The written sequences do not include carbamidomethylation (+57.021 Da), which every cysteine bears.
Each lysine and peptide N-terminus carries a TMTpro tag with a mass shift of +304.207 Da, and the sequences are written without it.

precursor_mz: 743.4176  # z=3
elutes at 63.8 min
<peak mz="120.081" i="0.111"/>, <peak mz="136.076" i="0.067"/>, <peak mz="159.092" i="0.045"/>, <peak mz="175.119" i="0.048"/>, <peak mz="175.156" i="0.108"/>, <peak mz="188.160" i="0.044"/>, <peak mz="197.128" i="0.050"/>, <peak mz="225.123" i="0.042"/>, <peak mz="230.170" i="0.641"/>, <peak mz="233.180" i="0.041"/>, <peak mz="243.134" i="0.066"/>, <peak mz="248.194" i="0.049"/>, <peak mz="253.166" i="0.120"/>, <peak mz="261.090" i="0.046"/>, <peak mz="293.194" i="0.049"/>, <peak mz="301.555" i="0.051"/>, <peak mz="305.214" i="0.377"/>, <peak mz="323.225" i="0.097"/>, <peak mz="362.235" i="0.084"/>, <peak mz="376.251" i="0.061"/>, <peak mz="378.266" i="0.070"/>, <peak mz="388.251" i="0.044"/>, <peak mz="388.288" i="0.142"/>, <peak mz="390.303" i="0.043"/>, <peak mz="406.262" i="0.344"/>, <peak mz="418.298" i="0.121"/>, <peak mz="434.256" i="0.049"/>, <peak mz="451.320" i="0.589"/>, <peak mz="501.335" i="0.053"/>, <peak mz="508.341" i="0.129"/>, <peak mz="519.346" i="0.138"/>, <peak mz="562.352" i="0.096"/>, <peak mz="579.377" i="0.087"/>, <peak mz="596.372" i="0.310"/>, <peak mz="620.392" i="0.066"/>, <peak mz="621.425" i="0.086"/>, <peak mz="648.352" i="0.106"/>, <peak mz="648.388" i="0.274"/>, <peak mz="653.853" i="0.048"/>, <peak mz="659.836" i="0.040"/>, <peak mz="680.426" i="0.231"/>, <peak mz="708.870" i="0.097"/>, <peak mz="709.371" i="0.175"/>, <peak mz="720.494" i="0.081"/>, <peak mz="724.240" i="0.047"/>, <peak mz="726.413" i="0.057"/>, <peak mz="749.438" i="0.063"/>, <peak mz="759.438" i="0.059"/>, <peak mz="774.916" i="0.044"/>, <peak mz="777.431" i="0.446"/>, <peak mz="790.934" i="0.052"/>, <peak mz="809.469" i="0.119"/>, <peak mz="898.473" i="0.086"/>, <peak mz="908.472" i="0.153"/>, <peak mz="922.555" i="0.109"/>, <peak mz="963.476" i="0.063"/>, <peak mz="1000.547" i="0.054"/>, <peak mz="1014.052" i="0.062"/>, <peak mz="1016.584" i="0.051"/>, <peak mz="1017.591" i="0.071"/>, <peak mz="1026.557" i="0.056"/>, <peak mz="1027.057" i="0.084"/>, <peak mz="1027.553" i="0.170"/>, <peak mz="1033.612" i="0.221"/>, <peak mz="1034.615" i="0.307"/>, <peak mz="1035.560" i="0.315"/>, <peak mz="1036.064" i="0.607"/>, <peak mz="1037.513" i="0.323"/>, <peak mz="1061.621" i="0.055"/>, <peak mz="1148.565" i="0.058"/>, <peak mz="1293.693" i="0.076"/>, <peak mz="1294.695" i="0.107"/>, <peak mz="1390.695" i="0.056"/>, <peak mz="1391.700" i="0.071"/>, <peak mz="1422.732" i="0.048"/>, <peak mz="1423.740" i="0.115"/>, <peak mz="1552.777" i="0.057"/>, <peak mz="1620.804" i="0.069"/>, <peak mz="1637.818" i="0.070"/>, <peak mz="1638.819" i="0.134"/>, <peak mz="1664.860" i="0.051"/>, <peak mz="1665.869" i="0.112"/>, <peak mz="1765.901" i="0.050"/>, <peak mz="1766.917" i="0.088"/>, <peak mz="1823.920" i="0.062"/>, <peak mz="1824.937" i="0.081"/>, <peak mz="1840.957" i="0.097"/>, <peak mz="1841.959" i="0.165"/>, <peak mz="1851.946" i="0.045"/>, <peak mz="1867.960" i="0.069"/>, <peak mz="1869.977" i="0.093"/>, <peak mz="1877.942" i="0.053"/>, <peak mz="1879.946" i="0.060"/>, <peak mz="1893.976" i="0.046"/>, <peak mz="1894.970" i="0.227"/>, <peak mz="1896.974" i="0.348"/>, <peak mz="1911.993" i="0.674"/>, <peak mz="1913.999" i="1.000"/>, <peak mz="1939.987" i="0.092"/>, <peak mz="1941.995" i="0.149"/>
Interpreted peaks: 451.320 -> y1, 579.377 -> y2, 680.426 -> y3, 809.469 -> y4, 922.555 -> y5, 596.372 -> y7^2, 726.413 -> y9^2, 790.934 -> y10^2, 406.262 -> b1, 519.346 -> b2, 648.388 -> b3, 777.431 -> b4, 908.472 -> b5, 1037.513 -> b6, 653.853 -> b8^2, 774.916 -> b10^2, 562.352 -> y2-NH3, 1061.621 -> y6-NH3, 501.335 -> b2-H2O, 378.266 -> a1, 620.392 -> a3, 749.438 -> a4, 305.214 -> whole tag
ID: TLEEMELRIETQK
Confidence: near certain, 99%
Modified residues: only the fixed ones
Precursor mass error: -3.1 ppm
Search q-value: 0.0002
Observed mass: 2227.231 Da

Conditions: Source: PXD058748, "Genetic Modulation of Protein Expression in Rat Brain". Taxonomy: Rattus norvegicus. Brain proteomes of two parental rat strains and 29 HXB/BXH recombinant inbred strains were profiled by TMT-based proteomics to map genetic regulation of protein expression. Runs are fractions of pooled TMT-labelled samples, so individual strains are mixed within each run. Sample details: material: whole brain. Enzyme: trypsin. The instrument in this experiment was Orbitrap Fusion; ions were fragmented by HCD.